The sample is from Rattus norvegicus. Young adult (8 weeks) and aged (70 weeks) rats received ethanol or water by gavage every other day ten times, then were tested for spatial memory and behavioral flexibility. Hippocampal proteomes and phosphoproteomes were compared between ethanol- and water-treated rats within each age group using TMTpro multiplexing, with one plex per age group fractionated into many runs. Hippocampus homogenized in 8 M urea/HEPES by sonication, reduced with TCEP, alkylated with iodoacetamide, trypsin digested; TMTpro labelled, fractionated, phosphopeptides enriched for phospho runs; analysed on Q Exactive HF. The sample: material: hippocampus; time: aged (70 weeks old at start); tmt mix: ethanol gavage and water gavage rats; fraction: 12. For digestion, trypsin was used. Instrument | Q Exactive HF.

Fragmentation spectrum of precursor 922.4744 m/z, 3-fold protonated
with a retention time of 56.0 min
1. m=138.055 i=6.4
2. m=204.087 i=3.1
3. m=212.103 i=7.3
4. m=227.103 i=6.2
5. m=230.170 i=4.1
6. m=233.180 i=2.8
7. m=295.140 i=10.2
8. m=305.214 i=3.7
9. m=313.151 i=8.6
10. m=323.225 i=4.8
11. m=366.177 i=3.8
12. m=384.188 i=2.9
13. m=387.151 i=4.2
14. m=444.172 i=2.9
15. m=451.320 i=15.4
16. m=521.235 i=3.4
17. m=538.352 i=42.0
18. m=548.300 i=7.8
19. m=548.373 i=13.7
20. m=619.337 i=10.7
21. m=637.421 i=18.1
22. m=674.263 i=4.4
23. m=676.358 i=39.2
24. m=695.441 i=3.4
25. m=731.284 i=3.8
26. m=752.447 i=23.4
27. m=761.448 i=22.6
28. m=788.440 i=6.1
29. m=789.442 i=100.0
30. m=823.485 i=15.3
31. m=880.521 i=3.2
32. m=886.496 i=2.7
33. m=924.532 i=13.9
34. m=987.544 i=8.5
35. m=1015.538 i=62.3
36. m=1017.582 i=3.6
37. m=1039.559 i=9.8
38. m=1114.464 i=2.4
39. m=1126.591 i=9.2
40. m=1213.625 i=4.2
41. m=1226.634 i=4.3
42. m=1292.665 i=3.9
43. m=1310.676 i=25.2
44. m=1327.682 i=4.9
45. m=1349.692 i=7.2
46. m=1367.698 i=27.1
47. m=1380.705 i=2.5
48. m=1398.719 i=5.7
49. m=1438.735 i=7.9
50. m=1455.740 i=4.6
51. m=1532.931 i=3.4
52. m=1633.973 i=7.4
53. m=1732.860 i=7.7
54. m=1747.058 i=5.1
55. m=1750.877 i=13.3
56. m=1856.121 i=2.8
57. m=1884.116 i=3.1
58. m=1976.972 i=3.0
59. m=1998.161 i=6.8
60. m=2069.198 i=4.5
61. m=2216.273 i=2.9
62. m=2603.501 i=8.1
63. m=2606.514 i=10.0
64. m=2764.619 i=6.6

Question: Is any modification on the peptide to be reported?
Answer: Yes. On the peptide: a TMTpro tag on the N-terminus and a TMTpro tag on K23.

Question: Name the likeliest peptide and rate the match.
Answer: (+304.21)-GGEAGLPEPNTAGPSSDTADVSK(+304.21) (confident, 99%)

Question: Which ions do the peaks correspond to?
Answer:
internal-PN: 212.10
internal-PE: 227.10
internal-PNT-H2O: 295.14
cleaved tag: 305.21
internal-PNT: 313.15
internal-PNTA: 384.19
internal-PSSD: 387.15
y1: 451.32
y2: 538.35
b3: 548.30
b4: 619.34
y3: 637.42
b5: 676.36
y4: 752.45
a6: 761.45
b6: 789.44
y5: 823.49
b7: 886.50
y6: 924.53
a8: 987.54
b8: 1015.54
y7: 1039.56
y8: 1126.59
y9: 1213.63
b10: 1226.63
y10-H2O: 1292.67
y10: 1310.68
b11: 1327.68
y11-H2O: 1349.69
y11: 1367.70
b12-H2O: 1380.71
b12: 1398.72
y12: 1438.74
b13: 1455.74
y15-H2O: 1732.86
y15: 1750.88
y17: 1976.97

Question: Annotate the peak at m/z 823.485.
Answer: The ion y5 gives the peak at m/z 823.485; it corresponds to the last 5 residues (ADVSK), charge 1+.